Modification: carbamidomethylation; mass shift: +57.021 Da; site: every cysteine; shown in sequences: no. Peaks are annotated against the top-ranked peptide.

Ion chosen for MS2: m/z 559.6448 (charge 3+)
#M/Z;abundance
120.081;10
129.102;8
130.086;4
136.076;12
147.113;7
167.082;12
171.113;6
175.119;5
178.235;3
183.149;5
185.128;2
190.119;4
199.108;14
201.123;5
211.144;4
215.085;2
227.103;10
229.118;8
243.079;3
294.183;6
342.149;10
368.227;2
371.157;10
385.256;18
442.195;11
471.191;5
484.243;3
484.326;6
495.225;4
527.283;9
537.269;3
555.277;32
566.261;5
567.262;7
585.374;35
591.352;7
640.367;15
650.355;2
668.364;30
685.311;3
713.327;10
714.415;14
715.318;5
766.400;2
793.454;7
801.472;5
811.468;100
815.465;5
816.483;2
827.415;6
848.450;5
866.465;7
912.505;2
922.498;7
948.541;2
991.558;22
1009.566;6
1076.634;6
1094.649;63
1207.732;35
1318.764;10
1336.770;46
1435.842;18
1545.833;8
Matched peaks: 175.119 [y1]; 385.256 [y3]; 484.326 [y4]; 585.374 [y5]; 714.415 [y6]; 811.468 [y7]; 912.505 [y8]; 1009.566 [y9]; 211.144 [b2]; 484.243 [b5]; 555.277 [b6]; 668.364 [b7]; 866.465 [b9]; 368.227 [y3-NH3]; 793.454 [y7-H2O]; 991.558 [y9-H2O]; 1545.833 [y15-H2O]; 294.183 [b3-H2O]; 537.269 [b6-H2O]; 650.355 [b7-H2O]; 848.450 [b9-H2O]; 183.149 [a2]; 527.283 [a6]; 640.367 [a7]; 171.113 [int(PT-CO)]; 185.128 [int(AI)]; 199.108 [int(PT)]; 201.123 [int(TV)]; 227.103 [int(PE)]; 371.157 [int(PTGD)]; 442.195 [int(PTGDA)]
Putative peptide: LPTGDAIPTPETVPLR
Probability correct: 99%
Competing matches: none in contention
Elemental formula: C75H125N19O24
Theoretical neutral mass: 1675.9145 Da
Mass error: -1.1 ppm
Explained intensity: 54%
Measured neutral mass: 1675.913 Da
Stretches of unproven order: L1-P2, T3-D5, P14-L15

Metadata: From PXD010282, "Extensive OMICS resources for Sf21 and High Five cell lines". Species listed for the study: Spodoptera frugiperda and Trichoplusia ni. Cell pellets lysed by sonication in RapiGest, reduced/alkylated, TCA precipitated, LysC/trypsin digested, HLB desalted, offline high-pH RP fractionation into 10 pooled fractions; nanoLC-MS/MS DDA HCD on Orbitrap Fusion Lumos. Recorded for this sample: strain: High Five; material: cells; extract: tryptic peptides, high pH reversed-phase prefractionated; method: MaxQuant Andromeda peak list, HCD FTMS. The digesting enzyme was trypsin. Processing: isotope clusters collapsed and converted to charge 1; other peaks left as measured.